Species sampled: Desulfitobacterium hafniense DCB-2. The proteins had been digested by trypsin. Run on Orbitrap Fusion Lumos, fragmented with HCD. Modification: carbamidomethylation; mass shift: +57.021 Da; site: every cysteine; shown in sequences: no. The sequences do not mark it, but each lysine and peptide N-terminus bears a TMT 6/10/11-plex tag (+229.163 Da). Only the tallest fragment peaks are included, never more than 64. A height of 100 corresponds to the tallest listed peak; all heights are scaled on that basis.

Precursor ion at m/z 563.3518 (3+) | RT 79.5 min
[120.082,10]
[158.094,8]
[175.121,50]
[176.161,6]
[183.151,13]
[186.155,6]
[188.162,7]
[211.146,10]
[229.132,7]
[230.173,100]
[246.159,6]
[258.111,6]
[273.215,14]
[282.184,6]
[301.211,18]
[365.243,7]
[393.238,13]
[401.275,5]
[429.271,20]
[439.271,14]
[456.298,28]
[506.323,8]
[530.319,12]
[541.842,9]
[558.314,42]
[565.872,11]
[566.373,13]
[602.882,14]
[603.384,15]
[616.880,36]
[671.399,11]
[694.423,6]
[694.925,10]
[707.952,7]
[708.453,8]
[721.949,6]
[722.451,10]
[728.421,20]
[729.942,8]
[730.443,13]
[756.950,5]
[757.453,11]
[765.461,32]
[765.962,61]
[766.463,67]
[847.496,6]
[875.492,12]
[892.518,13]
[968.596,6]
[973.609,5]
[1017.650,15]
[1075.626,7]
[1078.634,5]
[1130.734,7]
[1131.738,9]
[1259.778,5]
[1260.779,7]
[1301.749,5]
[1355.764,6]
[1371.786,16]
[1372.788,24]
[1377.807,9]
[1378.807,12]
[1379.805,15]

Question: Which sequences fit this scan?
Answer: AQELGFKPLAR
ID confidence: confident, 99%
Other contenders: none

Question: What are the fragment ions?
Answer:
m/z 230.17: cleaved tag
m/z 175.12: y1
m/z 558.31: b3
m/z 616.88: b7++
m/z 456.30: y4
m/z 728.42: b5
m/z 429.27: b2
m/z 301.21: b1
m/z 1017.65: y7
m/z 273.22: a1
m/z 439.27: y4-NH3
m/z 566.37: y8++ isotope
m/z 530.32: a3
m/z 875.49: b6
m/z 671.40: b4
m/z 565.87: y8++
m/z 722.45: b9++ isotope
m/z 120.08: F immonium
m/z 1131.74: y8 isotope
m/z 158.09: y1-NH3
m/z 1260.78: y9 isotope
m/z 229.13: y2-NH3
m/z 1130.73: y8
m/z 721.95: b9++
m/z 282.18: int(PLA)
m/z 694.42: y10++
m/z 246.16: y2
m/z 847.50: a6
m/z 401.28: a2
m/z 1259.78: y9